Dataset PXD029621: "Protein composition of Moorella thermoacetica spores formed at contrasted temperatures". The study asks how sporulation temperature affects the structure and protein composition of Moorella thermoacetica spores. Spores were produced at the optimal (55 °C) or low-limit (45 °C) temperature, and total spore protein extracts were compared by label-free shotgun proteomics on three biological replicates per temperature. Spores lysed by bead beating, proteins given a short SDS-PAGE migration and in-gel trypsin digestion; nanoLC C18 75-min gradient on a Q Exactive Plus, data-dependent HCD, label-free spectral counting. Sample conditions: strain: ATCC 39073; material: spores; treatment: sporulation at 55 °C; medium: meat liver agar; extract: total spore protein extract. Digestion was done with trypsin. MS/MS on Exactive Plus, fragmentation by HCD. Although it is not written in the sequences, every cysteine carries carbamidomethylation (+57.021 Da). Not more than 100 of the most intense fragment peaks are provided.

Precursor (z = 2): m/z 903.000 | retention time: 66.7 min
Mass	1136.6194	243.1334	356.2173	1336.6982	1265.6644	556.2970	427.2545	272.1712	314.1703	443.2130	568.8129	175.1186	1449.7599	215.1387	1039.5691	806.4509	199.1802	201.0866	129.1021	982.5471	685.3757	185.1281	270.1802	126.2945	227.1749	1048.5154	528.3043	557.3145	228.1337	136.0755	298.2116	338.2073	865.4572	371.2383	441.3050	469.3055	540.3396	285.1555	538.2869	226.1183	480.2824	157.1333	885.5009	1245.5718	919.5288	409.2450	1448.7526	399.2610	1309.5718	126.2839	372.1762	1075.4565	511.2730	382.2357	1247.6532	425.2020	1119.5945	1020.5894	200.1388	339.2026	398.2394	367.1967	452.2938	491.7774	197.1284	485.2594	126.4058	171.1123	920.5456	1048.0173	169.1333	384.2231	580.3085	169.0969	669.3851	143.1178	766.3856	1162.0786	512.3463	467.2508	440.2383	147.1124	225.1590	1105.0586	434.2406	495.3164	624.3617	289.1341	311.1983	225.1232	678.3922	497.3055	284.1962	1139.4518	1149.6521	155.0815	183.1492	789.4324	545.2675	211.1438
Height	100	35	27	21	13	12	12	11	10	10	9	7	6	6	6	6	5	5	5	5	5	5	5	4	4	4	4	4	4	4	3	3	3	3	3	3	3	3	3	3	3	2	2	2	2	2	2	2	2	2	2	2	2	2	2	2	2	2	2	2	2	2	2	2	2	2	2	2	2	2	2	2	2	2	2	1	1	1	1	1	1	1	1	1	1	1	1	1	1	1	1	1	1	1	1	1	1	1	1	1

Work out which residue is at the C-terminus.
R, that is, arginine.

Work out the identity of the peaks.
m/z 175.12: y1
m/z 272.17: y2
m/z 371.24: y3
m/z 557.31: y4
m/z 685.38: y5
m/z 885.50: y7
m/z 982.55: y8
m/z 491.78: y8++
m/z 1039.57: y9
m/z 1136.62: y10
m/z 568.81: y10++
m/z 1265.66: y11
m/z 1336.70: y12
m/z 1449.76: y13
m/z 243.13: b2
m/z 356.22: b3
m/z 469.31: b4
m/z 540.34: b5
m/z 669.39: b6
m/z 511.27: y9-H2O++
m/z 1119.59: y10-NH3
m/z 1247.65: y11-H2O
m/z 225.12: b2-H2O
m/z 338.21: b3-H2O
m/z 215.14: a2
m/z 441.31: a4
m/z 512.35: a5
m/z 155.08: PG internal
m/z 157.13: IA-CO internal
m/z 169.13: VP-CO internal
m/z 185.13: IA internal
m/z 197.13: VP internal
m/z 199.18: LI-CO internal
m/z 200.14: VQ-CO internal
m/z 201.09: AE internal
m/z 227.17: LI internal
m/z 228.13: VQ internal
m/z 298.21: LIA internal
m/z 314.17: IAE internal
m/z 427.25: ELIA internal
m/z 580.31: PGPTVQ internal

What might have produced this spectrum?
IELIAEPGPTVQWVPR [very high, 99%]

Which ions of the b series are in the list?
b2, b3, b4, b5 and b6.

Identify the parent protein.
Nitric oxide reductase (fprA, Q9FDN7), residues 364 to 379; it is shared, with other genes numbering 1.

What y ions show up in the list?
y1, y2, y3, y4, y5, y7, y8, y9, y10, y11, y12 and y13.

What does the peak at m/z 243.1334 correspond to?
Peak at m/z 243.1334, assigned b2: the first 2 residues (IE), charge 1+.